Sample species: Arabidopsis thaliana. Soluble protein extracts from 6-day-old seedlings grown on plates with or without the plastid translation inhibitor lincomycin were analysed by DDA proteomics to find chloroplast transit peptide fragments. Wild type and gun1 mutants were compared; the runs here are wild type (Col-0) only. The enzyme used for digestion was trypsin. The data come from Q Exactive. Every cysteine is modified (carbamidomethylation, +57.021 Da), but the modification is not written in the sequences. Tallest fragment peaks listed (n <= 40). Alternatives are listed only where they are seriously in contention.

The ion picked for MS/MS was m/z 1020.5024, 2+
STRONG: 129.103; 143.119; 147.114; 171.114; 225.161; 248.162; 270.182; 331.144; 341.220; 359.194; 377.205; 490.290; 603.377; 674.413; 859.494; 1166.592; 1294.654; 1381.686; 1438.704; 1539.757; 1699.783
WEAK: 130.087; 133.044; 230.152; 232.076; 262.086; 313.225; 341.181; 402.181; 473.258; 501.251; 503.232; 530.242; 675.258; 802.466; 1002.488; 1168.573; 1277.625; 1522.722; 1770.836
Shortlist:
#1 GLVACTGSQFCGQAIIETK (confidence 99%)
Modifications: only the fixed ones
Chemical formula: C86H142N24O29S2
Theoretical neutral mass: 2038.9816 Da
Precursor mass error: +4.2 ppm
Measured neutral mass: 2038.990 Da
Order not fixed by the main ion series: G1-L2, F10-C11
Assignments: y1 at 147.11, y2 at 248.16, y3 at 377.21, y4 at 490.29, y5 at 603.38, y6 at 674.41, y7 at 802.47, y8 at 859.49, y10 at 1166.59, y11 at 1294.65, y12 at 1381.69, y13 at 1438.70, y14 at 1539.76, y15 at 1699.78, y16 at 1770.84, b2 at 171.11, b3 at 270.18, b4 at 341.22, b5 at 501.25, y1-H2O at 129.10, y1-NH3 at 130.09, y2-H2O at 230.15, y3-H2O at 359.19, y11-NH3 at 1277.63, y14-NH3 at 1522.72, a2 at 143.12, a4 at 313.23, a5 at 473.26, AC internal at 232.08, CT internal at 262.09, VAC internal at 331.14, immonium C(cam) at 133.04